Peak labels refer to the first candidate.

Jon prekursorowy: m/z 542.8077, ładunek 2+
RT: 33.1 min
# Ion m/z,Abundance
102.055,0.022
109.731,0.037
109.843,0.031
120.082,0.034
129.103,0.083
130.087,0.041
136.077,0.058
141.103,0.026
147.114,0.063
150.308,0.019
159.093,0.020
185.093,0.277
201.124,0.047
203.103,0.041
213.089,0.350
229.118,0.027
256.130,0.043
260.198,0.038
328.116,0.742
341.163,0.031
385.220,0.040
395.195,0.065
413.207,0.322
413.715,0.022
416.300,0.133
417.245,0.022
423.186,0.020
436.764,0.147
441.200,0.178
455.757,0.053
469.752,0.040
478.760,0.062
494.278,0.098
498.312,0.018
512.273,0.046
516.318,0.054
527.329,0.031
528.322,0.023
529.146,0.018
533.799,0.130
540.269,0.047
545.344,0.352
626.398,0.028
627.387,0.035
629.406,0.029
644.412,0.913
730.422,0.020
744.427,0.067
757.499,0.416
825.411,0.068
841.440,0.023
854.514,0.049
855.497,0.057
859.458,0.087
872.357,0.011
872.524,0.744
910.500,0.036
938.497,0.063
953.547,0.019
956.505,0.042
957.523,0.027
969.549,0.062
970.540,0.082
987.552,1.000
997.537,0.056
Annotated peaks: y1 +K 147.11, y2 +L 260.20, y3 +R 416.30, y4 +E 545.34, y5 +V 644.41, y6 +I 757.50, y7 +D 872.52, y7^2+ 436.76, y8 +D 987.55, y8^2+ 494.28, b2 +PD 213.09, b3 +D 328.12, b4 +I 441.20, b5 +V 540.27, b7 +ER 825.41, b7^2+ 413.21, b8 +L 938.50, b8^2+ 469.75, y1-H2O 129.10, y1-NH3 130.09, y4-H2O 527.33, y4-NH3 528.32, y5-H2O 626.40, y5-NH3 627.39, y7-H2O 854.51, y7-NH3 855.50, y8-H2O 969.55, b4-H2O 423.19, a2 185.09, a5 512.27, a8 910.50, prec-H2O^2+ 533.80, internal DI-CO 201.12, internal DI 229.12, internal VER 385.22, imm(E) 102.06
Peptide: PDDIVERLK
Chance of being right: 99%
Mods: none
Elemental formula: C47H81N13O16
Theoretical neutral mass: 1083.5924 Da
Precursor mass error: +7.8 ppm
Share of listed intensity explained: 86%
From protein: Methylenetetrahydrofolate reductase (SAMN02745219_00964, A0A1M6DLP4)
Position in protein: 243-251
Measured neutral mass: 1083.601 Da
Specificity: one end was not made by the enzyme

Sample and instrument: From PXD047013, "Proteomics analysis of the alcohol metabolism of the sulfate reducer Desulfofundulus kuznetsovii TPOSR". Derived from Desulfofundulus sp. TPOSR. Sample details: strain: TPOSR (DSM 110707); genome: GCF_011393055.1; material: cells; time: mid-exponential phase. enzyme=trypsin. Fragmentation was carried out by HCD, with Orbitrap Exploris 480 as the instrument.